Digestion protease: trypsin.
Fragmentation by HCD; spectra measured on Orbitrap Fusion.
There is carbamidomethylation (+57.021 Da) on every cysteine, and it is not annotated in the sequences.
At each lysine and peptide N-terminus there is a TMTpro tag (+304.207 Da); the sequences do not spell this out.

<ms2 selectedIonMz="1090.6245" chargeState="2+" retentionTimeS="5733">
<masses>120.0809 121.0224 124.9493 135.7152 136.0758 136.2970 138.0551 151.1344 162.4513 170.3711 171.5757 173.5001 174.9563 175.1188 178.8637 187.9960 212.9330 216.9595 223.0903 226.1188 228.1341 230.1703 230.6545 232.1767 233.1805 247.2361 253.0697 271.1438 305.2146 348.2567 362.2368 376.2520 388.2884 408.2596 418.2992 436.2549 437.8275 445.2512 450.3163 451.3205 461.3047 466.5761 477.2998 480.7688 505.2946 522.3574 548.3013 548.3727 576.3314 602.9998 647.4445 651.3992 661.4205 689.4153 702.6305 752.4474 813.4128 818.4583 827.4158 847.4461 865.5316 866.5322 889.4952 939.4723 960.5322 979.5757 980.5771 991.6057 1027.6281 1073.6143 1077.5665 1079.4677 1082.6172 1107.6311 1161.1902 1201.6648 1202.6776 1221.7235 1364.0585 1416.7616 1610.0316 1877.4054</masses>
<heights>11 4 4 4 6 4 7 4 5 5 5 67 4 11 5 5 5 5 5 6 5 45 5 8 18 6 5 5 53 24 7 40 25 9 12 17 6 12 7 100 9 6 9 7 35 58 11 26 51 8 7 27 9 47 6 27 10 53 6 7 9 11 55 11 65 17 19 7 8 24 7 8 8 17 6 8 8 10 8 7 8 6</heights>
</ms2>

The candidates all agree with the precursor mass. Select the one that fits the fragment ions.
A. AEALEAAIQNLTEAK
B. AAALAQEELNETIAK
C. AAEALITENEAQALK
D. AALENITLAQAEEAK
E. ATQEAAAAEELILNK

AEALEAAIQNLTEAK, choice A.

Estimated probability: 99%
Annotated peaks:
y1 +K	451.32
y2 +A	522.36
y3 +E	651.40
y4 +T	752.45
y5 +L	865.53
y6 +N	979.58
y7 +Q	1107.63
b1 +A	376.25
b2 +E	505.29
b3 +A	576.33
b4 +L	689.42
b5 +E	818.46
b6 +A	889.50
b7 +A	960.53
b8 +I	1073.61
b9 +Q	1201.66
a1	348.26
a2	477.30
a4	661.42
internal NL	228.13
tag ion	305.21
y6 M+1	980.58
b9 M+1	1202.68